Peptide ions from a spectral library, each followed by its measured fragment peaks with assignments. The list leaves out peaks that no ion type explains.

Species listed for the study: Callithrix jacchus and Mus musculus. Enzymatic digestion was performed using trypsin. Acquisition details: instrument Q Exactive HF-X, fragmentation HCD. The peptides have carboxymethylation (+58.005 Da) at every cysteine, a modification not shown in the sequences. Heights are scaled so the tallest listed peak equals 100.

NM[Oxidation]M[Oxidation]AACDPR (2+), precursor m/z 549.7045
[87.056,3] a1; [88.039,3] Imm-D; [104.053,2] Imm-M
[112.087,2] Imm-R-NH3; [175.119,12] y1; [254.161,2] y2-H2O
[255.144,3] y2-NH3; [262.085,9] b2; [272.171,100] y2
[345.121,2] b3-CH4SO; [409.121,3] b3; [619.253,3] y5
[690.282,4] y6
Match probability: 99%

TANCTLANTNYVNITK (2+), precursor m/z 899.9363
[129.102,26] y1-H2O; [130.086,15] y1-NH3; [136.075,20] Imm-Y
[145.097,37] a2; [147.112,17] y1; [173.092,30] b2
[185.129,10] int(LA); [248.070,20] int(NC-CO); [248.160,49] y2
[276.064,32] int(NC); [287.134,39] b3; [361.245,16] y3
[448.146,17] b4; [475.286,64] y4; [531.183,11] b5-H2O
[574.355,30] y5; [644.268,17] b6-H2O; [737.419,15] y6
[851.460,23] y7; [952.507,31] y8; [1049.526,17] y9-NH3
[1066.550,61] y9; [1120.560,17] y10-NH3; [1137.588,100] y10
[1233.636,10] y11-NH3; [1250.672,35] y11; [1351.713,24] y12
Match probability: 99%

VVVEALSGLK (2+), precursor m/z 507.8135
[72.081,100] Imm-V; [84.081,3] Imm-K-NH3; [86.097,10] Imm-L/I
[129.102,5] y1-H2O; [130.086,2] y1-NH3; [147.112,4] y1
[171.149,91] a2; [199.144,48] b2; [201.123,8] int(LS)
[229.118,9] int(VE); [260.197,2] y2; [298.213,2] b3
[300.155,5] int(VEA); [317.219,5] y3; [328.185,2] int(VVE)
[404.249,10] y4; [517.337,7] y5; [588.370,14] y6
[699.402,2] y7-H2O; [717.413,17] y7; [816.480,33] y8
[915.548,2] y9
Match probability: 99%